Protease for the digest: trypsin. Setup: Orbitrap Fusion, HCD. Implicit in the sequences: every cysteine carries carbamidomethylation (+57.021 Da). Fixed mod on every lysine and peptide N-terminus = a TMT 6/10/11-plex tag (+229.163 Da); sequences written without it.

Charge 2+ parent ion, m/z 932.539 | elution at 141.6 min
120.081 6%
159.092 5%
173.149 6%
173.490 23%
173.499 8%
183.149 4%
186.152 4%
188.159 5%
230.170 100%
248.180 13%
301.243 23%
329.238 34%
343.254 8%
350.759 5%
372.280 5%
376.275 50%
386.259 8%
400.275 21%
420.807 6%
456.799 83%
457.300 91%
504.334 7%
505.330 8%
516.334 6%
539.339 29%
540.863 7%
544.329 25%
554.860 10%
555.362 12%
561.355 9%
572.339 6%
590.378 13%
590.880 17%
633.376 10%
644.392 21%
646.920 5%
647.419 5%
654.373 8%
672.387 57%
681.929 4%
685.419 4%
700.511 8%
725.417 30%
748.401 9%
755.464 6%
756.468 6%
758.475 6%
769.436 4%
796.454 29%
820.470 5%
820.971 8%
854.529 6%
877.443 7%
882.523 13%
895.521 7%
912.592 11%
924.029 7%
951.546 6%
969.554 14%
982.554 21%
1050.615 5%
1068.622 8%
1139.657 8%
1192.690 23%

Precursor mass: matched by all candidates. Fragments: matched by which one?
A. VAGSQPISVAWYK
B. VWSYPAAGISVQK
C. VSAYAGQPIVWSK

Option A. Counting the matched b and y ions gives 17 for A, 3 for B and 3 for C.

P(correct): 99%
What each peak is: y1 = 376.275 | y2 = 539.339 | y3 = 725.417 | y4 = 796.454 | y5 = 895.521 | y6 = 982.554 | y8 = 1192.690 | b1 = 329.238 | b2 = 400.275 | b3 = 457.300 | b4 = 544.329 | b5 = 672.387 | b6 = 769.436 | b7 = 882.523 | b8 = 969.554 | b9 = 1068.622 | b10 = 1139.657 | b5-18 = 654.373 | b8-18 = 951.546 | b9-18 = 1050.615 | a1 = 301.243 | a2 = 372.280 | a4 = 516.334 | a5 = 644.392 | a7 = 854.529 | parent-17(2+) = 924.029 | immonium W = 159.092 | tag ion = 230.170